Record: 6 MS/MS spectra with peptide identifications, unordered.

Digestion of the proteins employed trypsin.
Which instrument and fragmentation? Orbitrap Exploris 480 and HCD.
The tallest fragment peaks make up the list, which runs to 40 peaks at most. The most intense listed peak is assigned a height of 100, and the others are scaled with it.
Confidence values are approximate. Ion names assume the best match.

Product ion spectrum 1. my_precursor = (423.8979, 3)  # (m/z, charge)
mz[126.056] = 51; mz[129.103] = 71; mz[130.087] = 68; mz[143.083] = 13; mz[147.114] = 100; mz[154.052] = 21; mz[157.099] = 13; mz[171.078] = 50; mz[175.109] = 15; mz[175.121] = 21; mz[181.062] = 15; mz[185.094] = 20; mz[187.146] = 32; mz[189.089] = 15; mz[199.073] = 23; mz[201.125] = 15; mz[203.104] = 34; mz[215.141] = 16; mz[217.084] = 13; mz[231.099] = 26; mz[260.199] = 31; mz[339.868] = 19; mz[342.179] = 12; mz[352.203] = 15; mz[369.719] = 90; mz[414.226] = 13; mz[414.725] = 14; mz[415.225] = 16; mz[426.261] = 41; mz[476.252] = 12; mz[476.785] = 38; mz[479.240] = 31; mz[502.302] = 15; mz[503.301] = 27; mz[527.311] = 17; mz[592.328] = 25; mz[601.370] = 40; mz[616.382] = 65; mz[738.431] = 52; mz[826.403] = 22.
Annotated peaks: 147.114 y1, 260.199 y2, 187.146 y3(2+), 601.370 y5, 738.431 y6, 369.719 y6(2+), 426.261 y7(2+), 476.785 y8(2+), 527.311 y9(2+), 217.084 b2, 129.103 y1-H2O, 130.087 y1-NH3, 199.073 b2-H2O, 189.089 a2, 175.109 int TT-CO, 185.094 int TT-H2O, 203.104 int TT, 215.141 int TL, 342.179 int NNL, 352.203 int TLH, 479.240 int LHNN
Rank 1: ESTTLHNNLLK (confidence 99%)
Formula: C54H92N16O19; Precursor error: -0.5 ppm

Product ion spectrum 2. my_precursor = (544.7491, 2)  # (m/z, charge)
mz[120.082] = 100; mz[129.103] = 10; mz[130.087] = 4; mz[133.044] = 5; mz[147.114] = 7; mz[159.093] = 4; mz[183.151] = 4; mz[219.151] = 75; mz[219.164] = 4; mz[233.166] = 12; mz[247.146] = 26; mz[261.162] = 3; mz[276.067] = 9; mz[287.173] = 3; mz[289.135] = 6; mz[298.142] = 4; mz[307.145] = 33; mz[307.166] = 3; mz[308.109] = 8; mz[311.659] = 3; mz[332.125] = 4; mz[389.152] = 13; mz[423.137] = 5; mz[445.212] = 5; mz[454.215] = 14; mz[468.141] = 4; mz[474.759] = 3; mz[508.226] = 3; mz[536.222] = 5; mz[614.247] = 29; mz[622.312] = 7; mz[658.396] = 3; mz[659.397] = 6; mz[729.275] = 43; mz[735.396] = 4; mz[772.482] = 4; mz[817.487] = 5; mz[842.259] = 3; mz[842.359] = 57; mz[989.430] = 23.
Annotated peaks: 147.114 y1, 307.145 y2, 454.215 y3, 614.247 y4, 729.275 y5, 842.359 y6, 989.430 y7, 247.146 b2, 129.103 y1-H2O, 130.087 y1-NH3, 289.135 y2-H2O, 219.151 a2, 233.166 int FL-CO, 261.162 int FL, 276.067 int DC(cam), 308.109 int C(cam)F, 389.152 int LDC(cam), 423.137 int DC(cam)F, 468.141 int C(cam)FC(cam), 536.222 int FLDC(cam), 120.082 imm. F, 133.044 imm. C(cam)
Rank 1: VFLDC(cam)FC(cam)K (confidence 99%)
Formula: C49H73N11O13S2; Precursor error: +0.5 ppm

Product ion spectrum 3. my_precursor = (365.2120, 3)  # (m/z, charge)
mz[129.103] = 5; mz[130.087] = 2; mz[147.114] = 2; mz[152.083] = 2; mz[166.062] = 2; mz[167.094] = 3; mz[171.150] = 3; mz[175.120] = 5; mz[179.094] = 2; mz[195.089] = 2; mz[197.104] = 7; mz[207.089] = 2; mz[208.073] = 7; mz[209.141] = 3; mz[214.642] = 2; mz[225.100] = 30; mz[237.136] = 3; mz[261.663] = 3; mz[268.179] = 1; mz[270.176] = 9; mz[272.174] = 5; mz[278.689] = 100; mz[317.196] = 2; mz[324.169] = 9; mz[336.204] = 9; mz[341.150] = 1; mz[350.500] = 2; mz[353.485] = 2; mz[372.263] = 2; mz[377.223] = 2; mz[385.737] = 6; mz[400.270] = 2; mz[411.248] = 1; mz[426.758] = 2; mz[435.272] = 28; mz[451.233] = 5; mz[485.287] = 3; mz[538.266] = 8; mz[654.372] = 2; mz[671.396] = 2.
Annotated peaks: 175.120 y1, 272.174 y2, 214.642 y3(2+), 278.689 y4(2+), 671.396 y5, 336.204 y5(2+), 385.737 y6(2+), 435.272 y7(2+), 225.100 b2, 324.169 b3, 538.266 b5, 411.248 y3-NH3, 270.176 y4-NH3(2+), 654.372 y5-NH3, 377.223 y6-NH3(2+), 426.758 y7-NH3(2+), 207.089 b2-H2O, 197.104 a2, 209.141 int HV-CO, 237.136 int HV, 451.233 int HVVD
Rank 1: SHVVDKRPR (confidence 99%)
Formula: C46H80N18O13; Precursor error: -1.0 ppm

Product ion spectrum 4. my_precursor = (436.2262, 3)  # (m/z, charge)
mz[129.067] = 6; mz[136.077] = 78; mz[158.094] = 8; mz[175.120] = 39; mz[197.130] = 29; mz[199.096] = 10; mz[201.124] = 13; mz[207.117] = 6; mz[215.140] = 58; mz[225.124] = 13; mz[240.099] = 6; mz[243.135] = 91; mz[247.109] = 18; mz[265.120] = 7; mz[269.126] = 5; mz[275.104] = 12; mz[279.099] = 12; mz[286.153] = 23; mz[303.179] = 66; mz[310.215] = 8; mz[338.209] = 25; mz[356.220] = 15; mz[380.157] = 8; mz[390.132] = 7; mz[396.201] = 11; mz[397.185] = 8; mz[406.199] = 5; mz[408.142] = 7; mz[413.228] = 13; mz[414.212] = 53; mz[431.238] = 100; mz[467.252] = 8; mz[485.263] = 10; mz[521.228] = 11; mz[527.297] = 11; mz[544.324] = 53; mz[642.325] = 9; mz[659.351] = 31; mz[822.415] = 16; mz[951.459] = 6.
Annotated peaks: 175.120 y1, 303.179 y2, 431.238 y3, 544.324 y4, 659.351 y5, 822.415 y6, 951.459 y7, 243.135 b2, 356.220 b3, 485.263 b4, 158.094 y1-NH3, 286.153 y2-NH3, 413.228 y3-H2O, 414.212 y3-NH3, 527.297 y4-NH3, 642.325 y5-NH3, 225.124 b2-H2O, 338.209 b3-H2O, 467.252 b4-H2O, 215.140 a2, 279.099 int YD, 390.132 int EYD-H2O, 406.199 int LEY, 408.142 int EYD, 521.228 int LEYD, 136.077 imm. Y
Rank 1: ELLEYDLQQR (confidence 99%)
Formula: C57H91N15O20; Precursor error: +0.2 ppm

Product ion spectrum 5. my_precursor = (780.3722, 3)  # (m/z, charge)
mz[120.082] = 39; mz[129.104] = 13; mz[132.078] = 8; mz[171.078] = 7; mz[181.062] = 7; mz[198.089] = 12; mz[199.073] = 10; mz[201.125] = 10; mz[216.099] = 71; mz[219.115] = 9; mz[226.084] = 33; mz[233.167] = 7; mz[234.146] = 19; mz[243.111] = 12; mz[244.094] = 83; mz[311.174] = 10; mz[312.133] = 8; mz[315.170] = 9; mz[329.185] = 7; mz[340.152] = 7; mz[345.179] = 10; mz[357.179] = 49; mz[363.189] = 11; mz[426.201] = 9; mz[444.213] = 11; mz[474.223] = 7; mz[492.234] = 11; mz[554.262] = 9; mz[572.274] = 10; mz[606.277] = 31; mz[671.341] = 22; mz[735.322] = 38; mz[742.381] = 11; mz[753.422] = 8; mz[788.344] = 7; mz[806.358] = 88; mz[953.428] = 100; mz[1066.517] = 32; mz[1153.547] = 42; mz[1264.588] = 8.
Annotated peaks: 234.146 y2, 363.189 y3, 492.234 y4, 606.277 y5, 735.322 y6, 806.358 y7, 953.428 y8, 1066.517 y9, 1153.547 y10, 244.094 b2, 357.179 b3, 444.213 b4, 572.274 b5, 671.341 b6, 742.381 b7, 129.104 y1-H2O, 345.179 y3-H2O, 474.223 y4-H2O, 788.344 y7-H2O, 1264.588 y11-NH3, 226.084 b2-H2O, 340.152 b3-NH3, 426.201 b4-H2O, 554.262 b5-H2O, 216.099 a2, 329.185 a3, 201.125 int LS, 219.115 int FA, 243.111 int NQ, 315.170 int SQV, 120.082 imm. F
Rank 1: NELSQVATTNQSLFAENEESK (confidence 99%)
Formula: C97H155N27O40; Precursor error: +1.0 ppm

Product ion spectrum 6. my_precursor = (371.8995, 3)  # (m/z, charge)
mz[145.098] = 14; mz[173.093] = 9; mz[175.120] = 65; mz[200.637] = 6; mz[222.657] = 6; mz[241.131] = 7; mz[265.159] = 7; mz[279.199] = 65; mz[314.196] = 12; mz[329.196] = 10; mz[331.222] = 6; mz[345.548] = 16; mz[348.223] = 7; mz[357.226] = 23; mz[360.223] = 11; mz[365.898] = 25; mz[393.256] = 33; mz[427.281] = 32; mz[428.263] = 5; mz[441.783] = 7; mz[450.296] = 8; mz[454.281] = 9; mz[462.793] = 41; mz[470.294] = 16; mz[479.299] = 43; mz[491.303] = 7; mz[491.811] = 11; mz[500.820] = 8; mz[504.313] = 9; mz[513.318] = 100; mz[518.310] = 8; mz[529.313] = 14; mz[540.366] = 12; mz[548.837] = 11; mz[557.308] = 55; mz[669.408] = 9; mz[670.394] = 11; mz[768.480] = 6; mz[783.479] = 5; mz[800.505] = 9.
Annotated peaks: 175.120 y1, 331.222 y2, 222.657 y3(2+), 279.199 y4(2+), 393.256 y6(2+), 348.223 y8(3+), 173.093 b2, 329.196 b3, 428.263 b4, 557.308 b5, 670.394 b6, 783.479 b7, 470.294 b8(2+), 314.196 y2-NH3, 427.281 y3-NH3, 540.366 y4-NH3, 669.408 y5-NH3, 768.480 y6-NH3, 462.793 y7-NH3(2+), 513.318 y8-NH3(2+), 145.098 a2, 529.313 a5, 365.898 p-H2O(3+), 357.226 int TRV
Rank 1: ATRVEILRR (confidence 99%)
Formula: C47H88N18O13; Precursor error: -1.0 ppm